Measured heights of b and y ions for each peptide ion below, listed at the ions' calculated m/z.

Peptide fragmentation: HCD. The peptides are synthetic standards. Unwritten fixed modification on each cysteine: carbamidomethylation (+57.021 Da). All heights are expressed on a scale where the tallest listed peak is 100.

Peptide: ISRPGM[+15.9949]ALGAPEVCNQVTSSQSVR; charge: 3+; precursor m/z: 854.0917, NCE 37
(175.119 18) = y1,
(201.123 3) = b2,
(274.187 5) = y2,
(329.671 2) = b6 2+,
(357.224 13) = b3,
(361.219 10) = y3,
(365.189 4) = b7 2+,
(421.731 1) = b8 2+,
(450.242 6) = b9 2+,
(485.761 7) = b10 2+,
(489.278 8) = y4,
(534.287 3) = b11 2+,
(576.310 16) = y5,
(598.808 4) = b12 2+,
(648.342 2) = b13 2+,
(658.334 4) = b6,
(663.342 34) = y6,
(729.371 9) = b7,
(747.354 4) = y13 2+,
(764.390 100) = y7,
(785.379 1) = b15 2+,
(795.881 2) = y14 2+,
(842.455 8) = b8,
(849.409 2) = b16 2+,
(863.458 52) = y8,
(899.477 8) = b9,
(970.514 43) = b10,
(991.517 17) = y9,
(1105.560 22) = y10,
(1196.609 15) = b12,
(1265.590 19) = y11,
(1295.678 7) = b13,
(1364.659 7) = y12,
(1455.708 1) = b14,
(1493.701 2) = y13,
(1590.754 3) = y14

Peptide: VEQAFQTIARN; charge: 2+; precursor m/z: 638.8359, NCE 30
(133.061 5) = y1,
(229.118 51) = b2,
(289.162 21) = y2,
(351.698 2) = y6 2+,
(357.177 49) = b3,
(360.199 51) = y3,
(425.233 3) = y7 2+,
(428.214 26) = b4,
(473.283 29) = y4,
(524.780 12) = y9 2+,
(572.809 4) = b10 2+,
(574.331 60) = y5,
(589.302 2) = y10 2+,
(702.389 77) = y6,
(849.458 100) = y7,
(920.495 83) = y8,
(1048.553 57) = y9,
(1177.596 6) = y10

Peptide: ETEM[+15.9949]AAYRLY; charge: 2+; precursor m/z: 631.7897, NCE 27
(182.081 29) = y1,
(231.098 12) = b2,
(295.165 14) = y2,
(360.140 9) = b3,
(451.266 50) = y3,
(484.711 11) = b8 2+,
(507.176 4) = b4,
(516.745 7) = y8 2+,
(567.268 7) = y9 2+,
(578.213 4) = b5,
(614.330 86) = y4,
(649.250 5) = b6,
(685.367 95) = y5,
(756.404 100) = y6,
(903.439 44) = y7,
(1032.482 24) = y8,
(1081.498 7) = b9,
(1133.530 3) = y9

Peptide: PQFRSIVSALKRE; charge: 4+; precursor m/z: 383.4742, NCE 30
(148.060 2) = y1,
(216.632 3) = y3 2+,
(226.119 14) = b2,
(265.148 4) = b4 2+,
(273.174 21) = y4 2+,
(304.162 21) = y2,
(308.664 7) = b5 2+,
(308.692 11) = y5 2+,
(352.208 29) = y6 2+,
(365.206 27) = b6 2+,
(386.903 2) = y10 3+,
(401.743 9) = y7 2+,
(414.740 20) = b7 2+,
(432.257 100) = y3,
(435.926 38) = y11 3+,
(458.256 18) = b8 2+,
(478.612 36) = y12 3+,
(493.775 2) = b9 2+,
(501.801 2) = y9 2+,
(545.341 58) = y4,
(579.851 3) = y10 2+,
(616.378 30) = y5,
(653.385 8) = y11 2+,
(703.410 77) = y6,
(729.404 12) = b6,
(802.478 10) = y7,
(828.473 4) = b7,
(915.505 6) = b8,
(986.542 2) = b9

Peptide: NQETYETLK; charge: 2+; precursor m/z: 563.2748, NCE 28
(147.113 11) = y1,
(243.109 44) = b2,
(260.197 7) = y2,
(361.245 17) = y3,
(372.151 13) = b3,
(377.703 2) = y6 2+,
(473.199 2) = b4,
(490.287 17) = y4,
(506.253 6) = y8 2+,
(653.350 28) = y5,
(754.398 63) = y6,
(883.441 100) = y7,
(1011.499 2) = y8

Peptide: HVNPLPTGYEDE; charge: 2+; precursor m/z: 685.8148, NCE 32
(148.060 32) = y1,
(237.135 32) = b2,
(263.087 52) = y2,
(329.687 1) = b6 2+,
(351.178 33) = b3,
(392.130 8) = y3,
(448.230 11) = b4,
(555.193 3) = y4,
(561.314 100) = b5,
(612.215 3) = y5,
(658.367 3) = b6,
(713.262 3) = y6,
(759.415 11) = b7,
(810.315 54) = y7,
(816.436 39) = b8,
(979.500 25) = b9,
(1020.452 2) = y9,
(1108.542 22) = b10,
(1223.569 7) = b11

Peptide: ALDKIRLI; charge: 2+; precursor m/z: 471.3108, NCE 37
(132.102 7) = y1,
(185.128 17) = b2,
(321.737 11) = y5 2+,
(349.221 4) = b6 2+,
(379.250 16) = y6 2+,
(401.287 18) = y3,
(435.792 6) = y7 2+,
(514.371 39) = y4,
(642.466 45) = y5,
(757.493 100) = y6

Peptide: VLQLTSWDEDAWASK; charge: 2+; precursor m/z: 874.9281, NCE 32
(147.113 35) = y1,
(213.160 55) = b2,
(234.145 29) = y2,
(305.182 40) = y3,
(341.218 100) = b3,
(454.302 14) = b4,
(491.261 38) = y4,
(562.298 35) = y5,
(677.325 18) = y6,
(806.368 23) = y7,
(921.395 43) = y8,
(1107.474 42) = y9,
(1194.506 58) = y10,
(1295.554 65) = y11,
(1408.638 39) = y12

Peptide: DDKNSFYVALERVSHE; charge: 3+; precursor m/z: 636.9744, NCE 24
(148.060 35) = y1,
(285.119 14) = y2,
(314.164 16) = y5 2+,
(359.156 9) = b3,
(435.227 7) = y7 2+,
(435.685 12) = b7 2+,
(470.746 14) = y8 2+,
(473.199 12) = b4,
(520.280 19) = y9 2+,
(520.738 7) = b9 2+,
(601.812 12) = y10 2+,
(627.321 19) = y5,
(675.346 21) = y11 2+,
(707.299 7) = b6,
(718.862 42) = y12 2+,
(719.852 14) = b12 2+,
(756.363 14) = y6,
(769.386 16) = b13 2+,
(775.884 100) = y13 2+,
(812.902 37) = b14 2+,
(839.931 9) = y14 2+,
(869.448 19) = y7,
(870.363 7) = b7,
(881.431 26) = b15 2+,
(940.485 19) = y8,
(1039.553 12) = y9,
(1040.468 9) = b9

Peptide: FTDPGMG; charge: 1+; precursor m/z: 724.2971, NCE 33
(207.080 18) = y2,
(264.101 10) = y3,
(361.154 100) = y4,
(364.150 7) = b3,
(461.203 2) = b4,
(476.181 15) = y5,
(518.225 8) = b5,
(649.265 8) = b6

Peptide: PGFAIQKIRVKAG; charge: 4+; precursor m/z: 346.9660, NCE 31
(147.076 19) = y2,
(155.081 49) = b2,
(265.674 2) = y5 2+,
(275.171 8) = y3,
(302.150 100) = b3,
(322.216 9) = y6 2+,
(361.905 2) = y10 3+,
(373.187 82) = b4,
(374.240 3) = y4,
(386.264 33) = y7 2+,
(410.928 2) = y11 3+,
(429.935 3) = y12 3+,
(450.293 16) = y8 2+,
(486.271 7) = b5,
(506.835 13) = y9 2+,
(530.341 17) = y5,
(542.353 31) = y10 2+,
(643.425 41) = y6,
(771.520 19) = y7,
(899.578 10) = y8

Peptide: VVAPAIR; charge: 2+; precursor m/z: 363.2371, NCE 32
(175.119 24) = y1,
(199.144 41) = b2,
(228.650 34) = y4 2+,
(264.169 1) = y5 2+,
(270.181 2) = b3,
(288.203 5) = y2,
(359.240 15) = y3,
(456.293 59) = y4,
(527.330 100) = y5,
(626.398 21) = y6

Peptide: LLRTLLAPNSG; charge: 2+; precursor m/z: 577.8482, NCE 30
(163.071 9) = y2,
(227.175 1) = b2,
(277.114 4) = y3,
(374.167 41) = y4,
(383.277 2) = b3,
(391.268 1) = b7 2+,
(439.795 3) = b8 2+,
(445.204 10) = y5,
(540.332 3) = b10 2+,
(597.408 4) = b5,
(710.492 24) = b6,
(781.529 100) = b7,
(928.521 2) = y9,
(992.625 11) = b9

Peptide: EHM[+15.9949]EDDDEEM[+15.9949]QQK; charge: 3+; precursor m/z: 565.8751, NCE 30
(147.113 45) = y1,
(267.109 25) = b2,
(275.171 20) = y2,
(275.636 4) = y4 2+,
(329.611 6) = b5 2+,
(340.158 7) = y5 2+,
(387.124 12) = b6 2+,
(403.230 18) = y3,
(414.144 16) = b3,
(462.192 1) = y7 2+,
(543.187 16) = b4,
(550.265 77) = y4,
(573.680 2) = b9 2+,
(647.198 3) = b10 2+,
(658.214 21) = b5,
(679.308 100) = y5,
(773.241 31) = b6,
(808.351 28) = y6,
(888.268 53) = b7,
(923.378 11) = y7,
(1017.310 26) = b8,
(1038.404 2) = y8,
(1146.353 10) = b9,
(1293.388 2) = b10